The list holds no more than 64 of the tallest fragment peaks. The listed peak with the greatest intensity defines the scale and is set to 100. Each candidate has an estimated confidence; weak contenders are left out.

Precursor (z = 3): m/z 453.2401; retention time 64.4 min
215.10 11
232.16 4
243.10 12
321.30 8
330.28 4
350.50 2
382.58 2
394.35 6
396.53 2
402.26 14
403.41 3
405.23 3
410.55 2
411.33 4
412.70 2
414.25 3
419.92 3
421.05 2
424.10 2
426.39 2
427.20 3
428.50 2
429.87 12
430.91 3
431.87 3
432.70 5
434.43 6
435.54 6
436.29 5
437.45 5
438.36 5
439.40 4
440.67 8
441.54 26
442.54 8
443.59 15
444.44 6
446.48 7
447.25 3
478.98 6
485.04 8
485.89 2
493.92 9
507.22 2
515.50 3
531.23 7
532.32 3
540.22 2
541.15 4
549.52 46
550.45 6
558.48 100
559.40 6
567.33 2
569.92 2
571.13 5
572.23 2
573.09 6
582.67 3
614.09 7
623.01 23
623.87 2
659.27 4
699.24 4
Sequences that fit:
#1 LEEQAKQEGLGR (99%)
Monoisotopic mass: 1356.6997 Da
Precursor mass error: -0.9 ppm
Cleavages seen: 8 of 11
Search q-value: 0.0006
Neutral mass: 1356.698 Da
Order not shown by the fragments: A5-K6, G9-L10, G11-R12
Peak annotations:
215.10 11 a2+ or y2-NH3+
232.16 4 y2+
243.10 12 b2+
321.30 8 unknown
330.28 4 unknown
350.50 2 unknown
382.58 2 unknown
394.35 6 unknown
396.53 2 unknown
402.26 14 y4+
403.41 3 y4+ isotope
405.23 3 unknown
410.55 2 unknown
411.33 4 unknown
412.70 2 unknown
414.25 3 unknown
419.92 3 unknown
421.05 2 unknown
424.10 2 unknown
426.39 2 unknown
427.20 3 unknown
428.50 2 unknown
429.87 12 y8++
430.91 3 unknown
431.87 3 unknown
432.70 5 unknown
434.43 6 unknown
435.54 6 unknown
436.29 5 unknown
437.45 5 unknown
438.36 5 unknown
439.40 4 unknown
440.67 8 unknown
441.54 26 unknown
442.54 8 unknown
443.59 15 unknown
444.44 6 unknown
446.48 7 unknown
447.25 3 unknown
478.98 6 unknown
485.04 8 unknown
485.89 2 unknown
493.92 9 y9++
507.22 2 unknown
515.50 3 unknown
531.23 7 y5+
532.32 3 y5+ isotope
540.22 2 unknown
541.15 4 unknown
549.52 46 y10-H2O++
550.45 6 unknown
558.48 100 y10++
559.40 6 unknown
567.33 2 unknown
569.92 2 unknown
571.13 5 unknown
572.23 2 unknown
573.09 6 unknown
582.67 3 unknown
614.09 7 unknown
623.01 23 y11++
623.87 2 unknown
659.27 4 y6+
699.24 4 unknown

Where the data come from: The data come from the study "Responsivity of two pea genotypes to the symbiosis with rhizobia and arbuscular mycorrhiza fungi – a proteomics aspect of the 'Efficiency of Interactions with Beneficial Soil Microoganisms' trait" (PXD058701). The sample was obtained from Lathyrus oleraceus. Recorded for this sample: strain: k-3358 (low responsive); material: root; treatment: Rhizobium leguminosarum bv. viciae RCAM 1026 + arbuscular mycorrhizal fungi; time: 4 weeks growth; medium: non-sterile soil. Protease: trypsin. The instrument was LTQ Orbitrap, and the fragmentation method was CID. Fragments were measured at unit resolution, so match them within 0.5 m/z.